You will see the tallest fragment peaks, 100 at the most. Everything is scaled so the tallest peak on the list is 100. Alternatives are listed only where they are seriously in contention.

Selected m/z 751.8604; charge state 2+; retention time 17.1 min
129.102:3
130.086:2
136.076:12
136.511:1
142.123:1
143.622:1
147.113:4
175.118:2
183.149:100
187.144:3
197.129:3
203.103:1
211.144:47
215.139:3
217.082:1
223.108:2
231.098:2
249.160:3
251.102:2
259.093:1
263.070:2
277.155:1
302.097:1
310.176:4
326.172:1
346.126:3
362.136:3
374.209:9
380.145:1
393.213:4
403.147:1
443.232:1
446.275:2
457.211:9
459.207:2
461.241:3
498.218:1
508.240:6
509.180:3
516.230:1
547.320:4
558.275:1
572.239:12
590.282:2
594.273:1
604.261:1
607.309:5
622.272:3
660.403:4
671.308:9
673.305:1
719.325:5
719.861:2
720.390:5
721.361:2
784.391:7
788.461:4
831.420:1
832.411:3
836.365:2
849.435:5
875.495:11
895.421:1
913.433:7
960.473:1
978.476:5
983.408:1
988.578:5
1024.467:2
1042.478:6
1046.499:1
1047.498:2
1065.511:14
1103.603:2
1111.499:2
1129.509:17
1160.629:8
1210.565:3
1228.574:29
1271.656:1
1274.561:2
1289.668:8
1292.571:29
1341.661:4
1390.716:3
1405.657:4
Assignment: PIYSEEIVDM[Oxidation]YK - 0.99
Modifications: oxidation on M10 | Chemical formula: C68H103N13O23S | Mass error: +3.5 ppm | Measured neutral mass: 1501.706 Da | Cleavage: one end was not made by the enzyme | Order taken from the database: none
Peaks accounted for:
183.149  a2
211.144  b2
1228.574  y10-CH4SO
1292.571  y10
1129.509  y9
1065.511  y9-CH4SO
136.076  Y immonium
572.239  y4
671.308  y5
374.209  b3
457.211  y3
913.433  y7
784.391  y6
1042.478  y8
508.240  y4-CH4SO
607.309  y5-CH4SO
720.390  y6-CH4SO
719.325  b6
849.435  y7-CH4SO
978.476  y8-CH4SO
1405.657  y11
310.176  y2
393.213  y3-CH4SO
1341.661  y11-CH4SO
147.113  y1
362.136  int. VDM[Oxidation]
346.126  int. SEE
249.160  int. IY-CO
461.241  b4
832.411  b7
129.102  y1-H2O
1274.561  y10-H2O
251.102  int. YS
459.207  int. SEEI
590.282  b5
223.108  int. YS-CO
130.086  y1-NH3
719.861  precursor-CH4SO^2+
1047.498  b9 isotope
231.098  int. EE-CO
263.070  int. DM[Oxidation]
1111.499  y9-H2O
1024.467  y8-H2O
1046.499  b9
217.082  int. SE
895.421  y7-H2O
443.232  b4-H2O
277.155  int. IY
259.093  int. EE
380.145  int. YSE

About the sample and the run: Protease: trypsin. The data were collected using HCD fragmentation.